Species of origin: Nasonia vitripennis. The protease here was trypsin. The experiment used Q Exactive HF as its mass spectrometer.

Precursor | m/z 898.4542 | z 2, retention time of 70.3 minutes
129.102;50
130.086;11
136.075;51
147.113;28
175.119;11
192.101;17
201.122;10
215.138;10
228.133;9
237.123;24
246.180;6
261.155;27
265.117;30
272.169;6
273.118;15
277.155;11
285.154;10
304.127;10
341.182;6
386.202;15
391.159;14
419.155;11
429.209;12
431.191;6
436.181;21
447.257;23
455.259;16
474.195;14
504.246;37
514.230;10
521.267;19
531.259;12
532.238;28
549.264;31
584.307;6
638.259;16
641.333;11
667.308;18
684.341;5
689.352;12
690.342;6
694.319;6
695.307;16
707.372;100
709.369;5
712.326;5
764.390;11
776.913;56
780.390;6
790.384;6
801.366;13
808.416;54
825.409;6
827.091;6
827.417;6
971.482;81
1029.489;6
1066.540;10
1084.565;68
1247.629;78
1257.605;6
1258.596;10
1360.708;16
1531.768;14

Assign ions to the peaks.
- y1, 147.113
- y2, 261.155
- y4, 447.257
- y6, 707.372
- y7, 808.416
- y8, 971.482
- y9, 1084.565
- y10, 1247.629
- y11, 1360.708
- y13, 1531.768
- b2, 265.117
- b4, 436.181
- b5, 549.264
- b6, 712.326
- b7, 825.409
- y1-H2O, 129.102
- y1-NH3, 130.086
- y6-H2O, 689.352
- y6-NH3, 690.342
- y9-H2O, 1066.540
- b3-H2O, 304.127
- b4-NH3, 419.155
- b5-H2O, 531.259
- b5-NH3, 532.238
- b6-H2O, 694.319
- b6-NH3, 695.307
- a2, 237.123
- a5, 521.267
- internal-NL, 228.133
- internal-TGN, 273.118
- internal-LY, 277.155
- internal-GNL, 285.154
- internal-TGNL, 386.202
- immonium Y, 136.075

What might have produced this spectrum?
YTGNLYLYTPYSVNK
Probability correct: 0.90

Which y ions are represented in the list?
y1, y2, y4, y6, y7, y8, y9, y10, y11 and y13.

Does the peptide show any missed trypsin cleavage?
Missed sites: 0.